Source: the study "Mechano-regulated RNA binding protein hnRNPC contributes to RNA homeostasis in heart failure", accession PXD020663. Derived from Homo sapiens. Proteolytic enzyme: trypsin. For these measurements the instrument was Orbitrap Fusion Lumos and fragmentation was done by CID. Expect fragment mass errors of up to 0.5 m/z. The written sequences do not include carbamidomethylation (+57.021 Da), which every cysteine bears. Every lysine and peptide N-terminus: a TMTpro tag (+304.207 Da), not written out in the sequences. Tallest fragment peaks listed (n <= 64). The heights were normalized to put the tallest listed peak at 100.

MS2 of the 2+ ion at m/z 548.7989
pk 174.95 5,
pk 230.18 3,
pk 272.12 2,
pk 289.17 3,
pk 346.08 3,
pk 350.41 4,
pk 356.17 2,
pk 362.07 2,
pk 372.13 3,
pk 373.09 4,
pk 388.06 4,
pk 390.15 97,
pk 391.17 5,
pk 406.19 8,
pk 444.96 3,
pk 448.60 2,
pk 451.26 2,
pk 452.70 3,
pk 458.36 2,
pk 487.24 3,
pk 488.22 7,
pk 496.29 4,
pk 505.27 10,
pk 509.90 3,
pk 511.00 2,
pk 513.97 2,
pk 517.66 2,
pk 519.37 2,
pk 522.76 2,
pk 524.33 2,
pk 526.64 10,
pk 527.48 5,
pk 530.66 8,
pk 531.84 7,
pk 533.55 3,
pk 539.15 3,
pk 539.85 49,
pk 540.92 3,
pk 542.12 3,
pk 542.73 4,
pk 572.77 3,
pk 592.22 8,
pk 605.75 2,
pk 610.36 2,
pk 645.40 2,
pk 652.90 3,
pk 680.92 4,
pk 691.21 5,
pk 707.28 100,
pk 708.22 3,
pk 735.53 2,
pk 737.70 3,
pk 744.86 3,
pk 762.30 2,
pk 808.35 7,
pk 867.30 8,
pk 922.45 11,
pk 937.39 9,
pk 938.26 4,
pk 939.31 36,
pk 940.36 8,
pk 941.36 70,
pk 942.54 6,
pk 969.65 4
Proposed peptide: TVSDTNR
Estimated probability: 0.95
Chemical formula: C38[13C]7H78N12[15N]2O17
Monoisotopic mass: 1095.5845 Da
Precursor mass error: -1.1 ppm
Source protein: Titin (TTN, Q8WZ42)
Species: Homo sapiens
Precursor neutral mass: 1095.583 Da
Stretches of unproven order: V2-D4
Explained peaks:
y2 289.17
y3 390.15
y6 691.21
b1 406.19
b4 707.28
b5 808.35
b6 922.45
y2-NH3 272.12
y3-H2O 372.13
y3-NH3 373.09
b2 or y4 505.27
p-H2O++ 539.85
y3 iso1 391.17
b4 iso1 708.22